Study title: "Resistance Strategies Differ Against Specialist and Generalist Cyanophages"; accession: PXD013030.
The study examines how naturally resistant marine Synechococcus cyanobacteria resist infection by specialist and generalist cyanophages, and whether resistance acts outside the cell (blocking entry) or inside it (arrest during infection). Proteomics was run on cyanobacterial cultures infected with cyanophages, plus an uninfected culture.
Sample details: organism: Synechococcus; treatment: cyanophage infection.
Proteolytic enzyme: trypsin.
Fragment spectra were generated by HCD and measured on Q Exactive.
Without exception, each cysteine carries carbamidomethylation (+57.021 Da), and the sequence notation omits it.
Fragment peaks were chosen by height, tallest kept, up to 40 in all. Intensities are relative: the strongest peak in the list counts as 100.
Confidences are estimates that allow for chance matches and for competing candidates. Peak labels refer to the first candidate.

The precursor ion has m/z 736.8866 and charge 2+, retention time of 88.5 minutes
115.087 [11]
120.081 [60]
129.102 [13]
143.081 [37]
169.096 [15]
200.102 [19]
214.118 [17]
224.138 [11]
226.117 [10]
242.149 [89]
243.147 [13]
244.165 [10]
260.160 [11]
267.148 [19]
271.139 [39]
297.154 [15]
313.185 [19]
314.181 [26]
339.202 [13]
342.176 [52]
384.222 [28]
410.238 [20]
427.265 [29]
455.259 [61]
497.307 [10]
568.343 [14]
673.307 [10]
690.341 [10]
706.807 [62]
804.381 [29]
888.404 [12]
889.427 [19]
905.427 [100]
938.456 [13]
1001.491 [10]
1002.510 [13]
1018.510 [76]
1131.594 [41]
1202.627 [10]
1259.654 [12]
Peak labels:
ion	m/z
y2	260.16
y6	690.34
y7	804.38
y8	905.43
y9	1018.51
y10	1131.59
y11	1202.63
y12	1259.65
b2	143.08
b3	214.12
b4	271.14
b5	342.18
b6	455.26
b7	568.34
y1-18	129.10
y2-18	242.15
y6-17	673.31
y8-17	888.40
y9-17	1001.49
a2	115.09
a5	314.18
a6	427.27
internal-AAG	200.10
internal-AGAL	313.19
Best hit: AAAGALITNTNSQP(ox)K
Conf.: more likely than not
Could also be: n/a